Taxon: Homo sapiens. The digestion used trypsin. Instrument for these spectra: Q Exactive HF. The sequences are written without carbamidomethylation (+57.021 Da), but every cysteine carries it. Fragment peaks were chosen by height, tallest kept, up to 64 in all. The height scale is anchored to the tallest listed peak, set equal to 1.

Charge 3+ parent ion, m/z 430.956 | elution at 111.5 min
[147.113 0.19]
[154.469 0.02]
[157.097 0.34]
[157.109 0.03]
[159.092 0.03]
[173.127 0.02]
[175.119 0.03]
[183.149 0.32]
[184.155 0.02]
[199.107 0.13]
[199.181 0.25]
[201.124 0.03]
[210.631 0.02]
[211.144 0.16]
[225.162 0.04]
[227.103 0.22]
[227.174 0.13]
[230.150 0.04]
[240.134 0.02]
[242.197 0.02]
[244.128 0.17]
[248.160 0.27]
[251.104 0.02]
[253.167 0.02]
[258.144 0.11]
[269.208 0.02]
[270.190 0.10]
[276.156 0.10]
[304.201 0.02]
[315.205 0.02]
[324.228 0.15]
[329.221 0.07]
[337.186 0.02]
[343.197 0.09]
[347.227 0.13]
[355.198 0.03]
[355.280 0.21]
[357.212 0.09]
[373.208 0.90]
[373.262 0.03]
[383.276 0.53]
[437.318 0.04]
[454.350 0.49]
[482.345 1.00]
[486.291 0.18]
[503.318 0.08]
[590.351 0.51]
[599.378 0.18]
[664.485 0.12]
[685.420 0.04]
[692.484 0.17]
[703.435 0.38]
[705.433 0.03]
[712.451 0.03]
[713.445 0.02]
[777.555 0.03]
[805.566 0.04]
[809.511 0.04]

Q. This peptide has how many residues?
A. It contains 11 residues.

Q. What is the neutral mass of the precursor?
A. The calculation (m/z − 1.00728) × 3 returns 1289.846 Da.

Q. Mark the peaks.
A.
147.11: y(1)
276.16: y(2)
373.21: y(3)
486.29: y(4)
599.38: y(5)
712.45: y(6)
809.51: y(7)
270.19: b(2)
383.28: b(3)
482.35: b(4)
692.48: b(6)
805.57: b(7)
258.14: y(2)-H2O
355.20: y(3)-H2O
253.17: b(2)-NH3
242.20: a(2)
355.28: a(3)
454.35: a(4)
664.49: a(6)
183.15: int(PI-CO)
199.11: int(PE-CO)
199.18: int(LL-CO)
211.14: int(PI)
227.10: int(PE)
227.17: int(LL)
324.23: int(PIL)

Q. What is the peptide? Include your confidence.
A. RLLVPILLPEK
Posterior probability: 99%

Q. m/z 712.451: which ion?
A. m/z 712.451, ion y(6), the last 6 residues (ILLPEK), charge 1+.

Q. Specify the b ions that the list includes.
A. b2, b3, b4, b6 and b7.